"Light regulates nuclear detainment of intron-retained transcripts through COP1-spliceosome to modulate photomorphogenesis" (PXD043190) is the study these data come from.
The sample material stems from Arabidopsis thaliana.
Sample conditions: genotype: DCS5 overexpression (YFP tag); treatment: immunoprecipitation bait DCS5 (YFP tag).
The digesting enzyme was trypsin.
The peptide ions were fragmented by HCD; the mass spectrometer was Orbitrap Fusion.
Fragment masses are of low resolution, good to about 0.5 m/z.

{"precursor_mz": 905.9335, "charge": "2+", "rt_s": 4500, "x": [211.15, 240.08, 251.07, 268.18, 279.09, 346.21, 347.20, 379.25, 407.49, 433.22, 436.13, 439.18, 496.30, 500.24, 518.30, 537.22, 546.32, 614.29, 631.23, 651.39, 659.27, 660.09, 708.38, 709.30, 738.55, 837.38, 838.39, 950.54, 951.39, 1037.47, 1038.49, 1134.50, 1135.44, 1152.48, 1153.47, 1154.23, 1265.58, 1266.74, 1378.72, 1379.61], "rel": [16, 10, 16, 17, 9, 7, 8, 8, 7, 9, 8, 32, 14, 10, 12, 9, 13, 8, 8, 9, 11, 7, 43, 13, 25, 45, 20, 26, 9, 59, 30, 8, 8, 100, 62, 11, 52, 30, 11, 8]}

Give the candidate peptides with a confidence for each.
  DYGPLLDSLEGNTGFGR: secure, 99%

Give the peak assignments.
* 379.25 = y3
* 436.13 = y4
* 537.22 = y5
* 651.39 = y6
* 708.38 = y7
* 837.38 = y8
* 950.54 = y9
* 1037.47 = y10
* 1152.48 = y11
* 1265.58 = y12
* 1378.72 = y13
* 738.55 = y14(2+)
* 279.09 = b2
* 433.22 = b4
* 546.32 = b5
* 659.27 = b6
* 1134.50 = y11-H2O
* 1135.44 = y11-NH3
* 251.07 = a2
* 518.30 = a5
* 709.30 = y7+i
* 838.39 = y8+i
* 951.39 = y9+i
* 1038.49 = y10+i
* 1153.47 = y11+i
* 1266.74 = y12+i
* 1379.61 = y13+i

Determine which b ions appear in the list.
b2, b4, b5 and b6.

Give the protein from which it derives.
Alpha-glucan phosphorylase 2, cytosolic (PHS2, Q9SD76), residues 759 to 775 (other genes whose proteins hold it: 2).